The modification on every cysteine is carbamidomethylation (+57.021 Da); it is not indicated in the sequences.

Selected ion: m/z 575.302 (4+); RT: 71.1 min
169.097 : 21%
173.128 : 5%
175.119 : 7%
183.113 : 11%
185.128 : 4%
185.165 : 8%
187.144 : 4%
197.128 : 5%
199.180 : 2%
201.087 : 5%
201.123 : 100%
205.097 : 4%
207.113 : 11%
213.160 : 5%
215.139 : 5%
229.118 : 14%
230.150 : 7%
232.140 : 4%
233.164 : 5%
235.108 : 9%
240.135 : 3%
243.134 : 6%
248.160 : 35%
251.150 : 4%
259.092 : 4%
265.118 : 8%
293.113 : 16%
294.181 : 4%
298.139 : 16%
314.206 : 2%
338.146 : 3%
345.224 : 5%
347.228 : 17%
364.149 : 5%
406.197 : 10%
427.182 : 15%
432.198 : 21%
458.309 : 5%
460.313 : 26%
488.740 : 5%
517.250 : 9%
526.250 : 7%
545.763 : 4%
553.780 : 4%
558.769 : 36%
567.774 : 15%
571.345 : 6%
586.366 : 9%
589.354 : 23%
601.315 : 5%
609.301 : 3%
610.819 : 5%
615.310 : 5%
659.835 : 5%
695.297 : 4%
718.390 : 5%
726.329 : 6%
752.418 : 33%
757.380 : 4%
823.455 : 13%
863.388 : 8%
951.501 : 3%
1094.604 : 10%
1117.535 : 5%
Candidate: DLPAEEVAEHIGTIAYELVTK [very high]
Formula: C103H164N24O35
Explained intensity: 69%
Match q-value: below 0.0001
Protein: Alanine racemase (alr, B6ELK6)
Organism: Aliivibrio salmonicida
Observed mass: 2297.179 Da
Peak identities: 201.12 = a2+, 248.16 = y2+, 752.42 = y6+, 460.31 = y4+, 589.35 = y5+, 169.10 = PA internal, 347.23 = y3+, 298.14 = PAE internal, 293.11 = YE internal, 427.18 = PAEE internal, 229.12 = b2+, 823.46 = y7+, 207.11 = AY-CO internal, 406.20 = YEL internal, 1094.60 = y10+, 235.11 = AY internal, 265.12 = YE-CO internal, 185.17 = LV-CO internal, 526.25 = b5+, 230.15 = y2-H2O+, 571.35 = y5-H2O+, 243.13 = EL internal, 197.13 = TI-H2O internal, 364.15 = AYE internal, 201.09 = AE internal, 213.16 = LV internal, 215.14 = TI internal, 187.14 = TI-CO internal, 259.09 = EE internal, 185.13 = IA internal, 251.15 = HI internal, 338.15 = AEH internal, 951.50 = y17++, 314.21 = LVT internal

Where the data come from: The material is from Aliivibrio salmonicida LFI1238. Recorded for this sample: strain: LFI1238; medium: minimal medium with 1% beta-chitin as sole carbon source; time: mid-exponential phase. Digest: trypsin. Fragmentation was carried out by HCD, with Q Exactive as the instrument.